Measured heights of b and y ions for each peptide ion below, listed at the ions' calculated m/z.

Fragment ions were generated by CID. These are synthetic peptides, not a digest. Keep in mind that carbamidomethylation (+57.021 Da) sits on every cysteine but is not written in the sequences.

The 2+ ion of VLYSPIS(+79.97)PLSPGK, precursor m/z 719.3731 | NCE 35
204.134	1	y2
213.160	8	b2
299.682	3	y6 2+
301.187	8	y3
376.223	16	b3
383.181	1	y7 2+
439.723	7	y8 2+
463.255	28	b4
488.249	34	y9 2+
501.303	2	y5
531.765	8	y10 2+
560.308	5	b5
598.356	21	y6
613.297	62	y11 2+
669.839	20	y12 2+
673.392	33	b6
765.354	40	y7
878.438	22	y8
975.491	100	y9
1062.523	35	y10
1137.559	1	b10
1225.586	34	y11
1291.633	4	b12

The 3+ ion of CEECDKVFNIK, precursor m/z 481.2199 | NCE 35
147.113	4	y1
260.197	2	y2
261.158	2	y4 2+
290.081	12	b2
310.692	6	y5 2+
374.240	20	y3
374.739	6	y6 2+
419.123	6	b3
432.253	11	y7 2+
461.176	5	b7 2+
512.268	23	y8 2+
521.308	45	y4
534.710	1	b8 2+
576.790	100	y9 2+
579.154	2	b4
591.731	6	b9 2+
620.377	24	y5
641.311	34	y10 2+
648.273	5	b10 2+
694.181	9	b5
748.472	1	y6
822.276	4	b6

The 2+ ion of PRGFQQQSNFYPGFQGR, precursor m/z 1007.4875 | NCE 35
360.199	5	y3
458.251	3	b4
507.267	3	y4
522.255	2	b9 2+
564.289	3	y5
586.310	8	b5
661.342	100	y6
714.368	8	b6
725.847	2	b12 2+
824.405	36	y7
827.892	2	b14 2+
842.427	10	b7
852.400	1	y14 2+
891.921	2	b15 2+
920.432	3	b16 2+
929.459	12	b8
958.961	13	y16 2+
971.473	27	y8
1043.502	13	b9
1085.516	17	y9
1172.548	31	y10
1190.570	19	b10
1300.607	15	y11
1353.633	88	b11
1428.666	12	y12
1507.708	6	b13
1556.724	6	y13
1654.776	9	b14
1703.792	6	y14
1760.814	36	y15
1782.835	3	b15
1839.856	12	b16

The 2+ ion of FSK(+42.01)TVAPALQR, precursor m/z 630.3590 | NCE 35
303.178	5	y2
387.213	20	b7 2+
405.213	13	b3
416.262	4	y3
487.299	2	y4
506.261	14	b4
513.309	26	y9 2+
543.303	2	b10 2+
556.825	5	y10 2+
584.352	83	y5
605.329	28	b5
655.389	100	y6
676.366	18	b6
754.457	30	y7
773.419	1	b7
844.456	1	b8
855.505	43	y8
957.540	4	b9
1025.610	2	y9
1085.599	4	b10
1112.642	3	y10

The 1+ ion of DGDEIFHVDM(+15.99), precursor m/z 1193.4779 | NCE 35
380.149	1	y3
517.208	15	y4
664.276	13	y5
677.278	2	b6
777.360	5	y6
814.337	46	b7
906.403	10	y7
913.405	100	b8
1021.430	3	y8
1028.432	52	b9
1078.451	30	y9